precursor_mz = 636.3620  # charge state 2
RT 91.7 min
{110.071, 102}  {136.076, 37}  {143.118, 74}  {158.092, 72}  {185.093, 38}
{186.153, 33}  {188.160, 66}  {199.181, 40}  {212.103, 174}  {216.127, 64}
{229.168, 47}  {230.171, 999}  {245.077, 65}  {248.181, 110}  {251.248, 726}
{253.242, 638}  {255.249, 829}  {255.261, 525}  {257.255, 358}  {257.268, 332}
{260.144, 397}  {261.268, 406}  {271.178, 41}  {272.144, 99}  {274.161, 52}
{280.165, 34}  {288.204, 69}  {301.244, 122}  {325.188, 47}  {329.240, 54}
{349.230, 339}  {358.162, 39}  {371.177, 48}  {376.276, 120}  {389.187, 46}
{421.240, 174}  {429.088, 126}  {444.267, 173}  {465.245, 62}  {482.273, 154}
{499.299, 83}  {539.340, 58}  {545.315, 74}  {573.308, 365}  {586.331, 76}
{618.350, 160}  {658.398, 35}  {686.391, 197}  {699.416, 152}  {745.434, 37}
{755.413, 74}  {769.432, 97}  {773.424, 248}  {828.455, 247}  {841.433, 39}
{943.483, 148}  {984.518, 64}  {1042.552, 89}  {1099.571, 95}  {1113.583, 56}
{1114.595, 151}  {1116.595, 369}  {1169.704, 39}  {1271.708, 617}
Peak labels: 158.09 is y_1-NH3 | 230.17 is intact tag | 271.18 is y_2-NH3 | 288.20 is y_2 | 301.24 is a_1 | 325.19 is int(PNI) | 329.24 is b_1 | 358.16 is int(DEI) | 444.27 is b_2 | 482.27 is y_4-NH3 | 499.30 is y_4 | 545.32 is a_3 | 573.31 is b_3 | 586.33 is y_5 | 658.40 is a_4 | 686.39 is b_4 | 699.42 is y_6 | 745.43 is a_5 | 755.41 is b_5-H2O | 773.42 is b_5 | 828.46 is y_7 | 943.48 is y_8 | 984.52 is b_7 | 1271.71 is parent
First choice: [TMT6plex]-VDEISPNIR, 99%
Formula: C52[13C]4H95N14[15N]O18; Error: +0.8 ppm; Cleavages seen: 6 of 8; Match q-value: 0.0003; Precursor neutral mass: 1270.709 Da

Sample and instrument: The sample derives from Cyprinodon variegatus. The study asks how the synthetic estrogen ethinyl estradiol changes the liver proteome of adult male sheepshead minnow. Fish were exposed to 100 ng/L ethinyl estradiol or a DMSO solvent control for 7 days. Five pools per treatment, each of three fish, were labelled in one TMT10-plex set and split into 8 fractions. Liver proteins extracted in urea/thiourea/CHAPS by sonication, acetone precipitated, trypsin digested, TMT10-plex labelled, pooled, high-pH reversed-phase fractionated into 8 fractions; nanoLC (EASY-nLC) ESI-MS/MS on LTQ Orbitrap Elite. Proteins were digested with trypsin. Acquisition was done on LTQ Orbitrap Elite.